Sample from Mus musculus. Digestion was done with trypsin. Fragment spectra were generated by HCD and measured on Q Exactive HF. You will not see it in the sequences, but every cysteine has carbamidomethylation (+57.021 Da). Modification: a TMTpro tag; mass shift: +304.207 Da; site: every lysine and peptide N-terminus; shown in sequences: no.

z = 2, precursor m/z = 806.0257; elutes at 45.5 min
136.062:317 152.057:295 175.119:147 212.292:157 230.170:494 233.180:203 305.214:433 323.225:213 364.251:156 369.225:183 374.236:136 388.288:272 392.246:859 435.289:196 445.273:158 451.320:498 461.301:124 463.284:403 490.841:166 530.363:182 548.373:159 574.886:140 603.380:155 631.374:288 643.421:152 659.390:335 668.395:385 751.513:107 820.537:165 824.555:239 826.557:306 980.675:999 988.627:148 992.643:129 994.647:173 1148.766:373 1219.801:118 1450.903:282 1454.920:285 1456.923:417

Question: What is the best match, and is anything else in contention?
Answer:
- SAPAPKK	95%

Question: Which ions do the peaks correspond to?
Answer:
tag ion 305.214
a1 364.251
b1 392.246
a2 435.289
b2-H2O 445.273
y1 451.320
b2 463.284
y5++ 574.886
a4 603.380
b4 631.374
y3 980.675
y5 1148.766
y6 1219.801